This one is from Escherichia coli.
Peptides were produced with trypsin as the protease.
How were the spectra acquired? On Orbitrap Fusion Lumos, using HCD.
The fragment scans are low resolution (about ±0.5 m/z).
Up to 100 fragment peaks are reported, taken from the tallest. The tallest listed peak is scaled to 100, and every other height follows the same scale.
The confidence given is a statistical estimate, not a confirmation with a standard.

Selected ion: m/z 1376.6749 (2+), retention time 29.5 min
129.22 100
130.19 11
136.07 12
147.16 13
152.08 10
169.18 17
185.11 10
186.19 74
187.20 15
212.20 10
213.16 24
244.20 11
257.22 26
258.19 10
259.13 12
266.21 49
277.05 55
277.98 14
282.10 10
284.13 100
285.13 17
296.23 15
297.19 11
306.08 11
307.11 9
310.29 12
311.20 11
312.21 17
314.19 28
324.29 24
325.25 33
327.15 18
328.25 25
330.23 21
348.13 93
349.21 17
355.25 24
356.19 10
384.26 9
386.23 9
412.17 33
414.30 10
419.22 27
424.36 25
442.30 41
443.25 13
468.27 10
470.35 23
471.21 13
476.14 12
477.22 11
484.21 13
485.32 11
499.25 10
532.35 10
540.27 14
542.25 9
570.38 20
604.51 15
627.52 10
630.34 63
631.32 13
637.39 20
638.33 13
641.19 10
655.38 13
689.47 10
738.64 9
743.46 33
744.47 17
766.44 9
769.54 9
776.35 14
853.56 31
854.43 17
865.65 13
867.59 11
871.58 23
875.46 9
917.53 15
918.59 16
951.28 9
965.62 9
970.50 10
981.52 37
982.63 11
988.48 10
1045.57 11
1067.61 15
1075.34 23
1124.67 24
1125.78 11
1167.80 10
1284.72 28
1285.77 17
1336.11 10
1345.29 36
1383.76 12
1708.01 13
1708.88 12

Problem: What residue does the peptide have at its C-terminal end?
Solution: K, lysine.

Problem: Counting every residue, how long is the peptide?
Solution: 24 residues in total.

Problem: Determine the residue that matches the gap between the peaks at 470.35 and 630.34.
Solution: The gap equals 159.99 and corresponds to cysteine (C) with carbamidomethylation, which has a residue mass of 160.03.

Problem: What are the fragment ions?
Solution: 147.16 (y1) | 284.13 (y2) | 470.35 (y3) | 630.34 (y4) | 743.46 (y5) | 871.58 (y6) | 970.50 (y7) | 1067.61 (y8) | 1284.72 (y10) | 1383.76 (y11) | 1708.01 (y14) | 918.59 (y15 2+) | 1075.34 (y18 2+) | 1167.80 (y20 2+) | 277.05 (b2) | 348.13 (b3) | 419.22 (b4) | 476.14 (b5) | 604.51 (b6) | 917.53 (b9) | 1045.57 (b10) | 129.22 (y1-H2O) | 266.21 (y2-H2O) | 853.56 (y6-H2O) | 259.13 (b2-H2O) | 330.23 (b3-H2O) | 1124.67 (y9 or b11-H2O) | 631.32 (y4 isotope) | 744.47 (y5 isotope) | 854.43 (y6-H2O isotope) | 1285.77 (y10 isotope) | 1708.88 (y14 isotope)

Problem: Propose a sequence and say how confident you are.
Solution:
1. M[+15.9949]EAAGKPTDKPNLVC[+57.0215]GPVQIC[+57.0215]WHK [99%]

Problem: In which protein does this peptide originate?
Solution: Glutamate decarboxylase alpha (gadA, P58228), residues 145 to 168 (not unique: other genes encoding it, 1).

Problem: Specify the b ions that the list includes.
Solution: b2, b3, b4, b5, b6, b9 and b10.